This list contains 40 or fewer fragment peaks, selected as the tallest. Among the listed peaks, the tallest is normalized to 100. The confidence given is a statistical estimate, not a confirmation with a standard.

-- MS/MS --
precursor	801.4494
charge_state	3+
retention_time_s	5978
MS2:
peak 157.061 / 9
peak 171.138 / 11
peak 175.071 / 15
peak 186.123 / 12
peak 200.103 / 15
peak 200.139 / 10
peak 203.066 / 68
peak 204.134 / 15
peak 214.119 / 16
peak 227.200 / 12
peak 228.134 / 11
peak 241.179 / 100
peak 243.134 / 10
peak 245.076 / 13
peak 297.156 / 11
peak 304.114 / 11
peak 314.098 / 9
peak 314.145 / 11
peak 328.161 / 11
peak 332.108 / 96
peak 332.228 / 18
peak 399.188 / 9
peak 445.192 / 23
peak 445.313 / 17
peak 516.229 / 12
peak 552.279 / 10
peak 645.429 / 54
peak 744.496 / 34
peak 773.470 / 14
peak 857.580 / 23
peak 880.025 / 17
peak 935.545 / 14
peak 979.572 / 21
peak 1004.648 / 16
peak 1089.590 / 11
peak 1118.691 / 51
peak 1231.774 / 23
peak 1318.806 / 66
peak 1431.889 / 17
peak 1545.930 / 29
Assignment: SDELAQNVNLSINFLVSLLKK[+57.0215] [leaning]; alternatively SDELAQNVNLSINFLVSLLK[+57.0215]K [doubtful]
Same sequence; the site is what is uncertain.
Observed mass: 2401.326 Da
Peaks accounted for (best match): 204.134 (y1), 332.228 (y2), 445.313 (y3), 645.429 (y5), 744.496 (y6), 857.580 (y7), 1004.648 (y8), 1118.691 (y9), 1231.774 (y10), 1318.806 (y11), 1431.889 (y12), 1545.930 (y13), 773.470 (y13++), 880.025 (y15++), 979.572 (y17++), 203.066 (b2), 332.108 (b3), 445.192 (b4), 516.229 (b5), 186.123 (y1-H2O), 935.545 (y16-NH3++), 314.098 (b3-H2O), 175.071 (a2), 304.114 (a3), 200.103 (int AQ), 200.139 (int NL-CO), 214.119 (int NV), 228.134 (int NL), 243.134 (int EL), 245.076 (int DE), 314.145 (int AQN), 328.161 (int NVN)

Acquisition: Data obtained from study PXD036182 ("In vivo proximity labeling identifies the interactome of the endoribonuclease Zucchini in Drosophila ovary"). The biological material was derived from Drosophila melanogaster. Cleaved with trypsin. Peptides were fragmented with HCD and the spectra were recorded on Orbitrap Eclipse.